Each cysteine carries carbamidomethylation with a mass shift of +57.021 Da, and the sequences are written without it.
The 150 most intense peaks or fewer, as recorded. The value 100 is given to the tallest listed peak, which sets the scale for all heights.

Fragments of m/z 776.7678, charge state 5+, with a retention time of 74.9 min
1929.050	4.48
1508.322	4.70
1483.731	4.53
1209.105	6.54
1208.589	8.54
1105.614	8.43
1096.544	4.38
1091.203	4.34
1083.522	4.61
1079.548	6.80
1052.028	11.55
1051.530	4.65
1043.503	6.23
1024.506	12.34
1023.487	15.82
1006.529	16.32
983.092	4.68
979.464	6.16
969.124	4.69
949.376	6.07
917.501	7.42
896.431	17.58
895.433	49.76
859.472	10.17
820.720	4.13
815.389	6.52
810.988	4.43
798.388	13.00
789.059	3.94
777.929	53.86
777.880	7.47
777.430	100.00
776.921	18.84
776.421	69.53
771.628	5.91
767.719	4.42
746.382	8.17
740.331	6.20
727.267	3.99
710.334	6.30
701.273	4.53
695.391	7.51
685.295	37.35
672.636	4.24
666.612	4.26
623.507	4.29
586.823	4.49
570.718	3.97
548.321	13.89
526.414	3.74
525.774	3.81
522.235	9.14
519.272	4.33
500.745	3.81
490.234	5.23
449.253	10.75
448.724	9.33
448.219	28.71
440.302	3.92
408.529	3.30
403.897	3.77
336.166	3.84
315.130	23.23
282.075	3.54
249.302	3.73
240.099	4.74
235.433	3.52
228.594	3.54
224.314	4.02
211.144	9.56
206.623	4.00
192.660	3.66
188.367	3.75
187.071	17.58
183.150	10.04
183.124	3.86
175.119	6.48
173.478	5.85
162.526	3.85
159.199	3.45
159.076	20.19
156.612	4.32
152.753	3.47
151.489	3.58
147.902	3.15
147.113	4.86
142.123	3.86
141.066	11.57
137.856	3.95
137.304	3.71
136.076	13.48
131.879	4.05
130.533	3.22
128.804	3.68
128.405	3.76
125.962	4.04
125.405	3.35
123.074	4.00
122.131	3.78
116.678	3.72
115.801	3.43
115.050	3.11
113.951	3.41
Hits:
- GEQMASYFGHSVAVTDVN(+0.98)GDGRHDLLVGAPLYMESR: 0.90
Theoretical neutral mass: 3878.7992 Da; Precursor error: +0.9 ppm; Explained intensity: 29%; Source protein: Integrin alpha-IIb (ITGA2B, P08514); Position in protein: 313-348; Organism: Homo sapiens
Peak annotations: 895.433 -> y7+, 685.295 -> y5+, 448.219 -> y7++, 315.130 -> b3+, 159.076 -> a2+, 187.071 -> b2+, 896.431 -> y7+ isotope, 1023.487 -> y9+, 136.076 -> immonium Y, 798.388 -> y6+, 448.724 -> y7++ isotope, 522.235 -> y4+, 1208.589 -> y22++, 175.119 -> y1+, 1483.731 -> y28++

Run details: The sample under study is from Homo sapiens. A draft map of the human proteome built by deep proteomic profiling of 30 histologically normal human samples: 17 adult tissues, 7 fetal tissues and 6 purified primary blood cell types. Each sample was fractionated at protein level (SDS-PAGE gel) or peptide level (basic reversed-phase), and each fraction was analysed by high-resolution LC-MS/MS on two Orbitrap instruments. Experimental condition: clinical group: histologically normal; time: adult; material: platelets; extract: SDS-PAGE gel protein fractionation; method: gel fractionation, LTQ Orbitrap Elite; fraction: 05. Digest: trypsin. The method of fragmentation was HCD.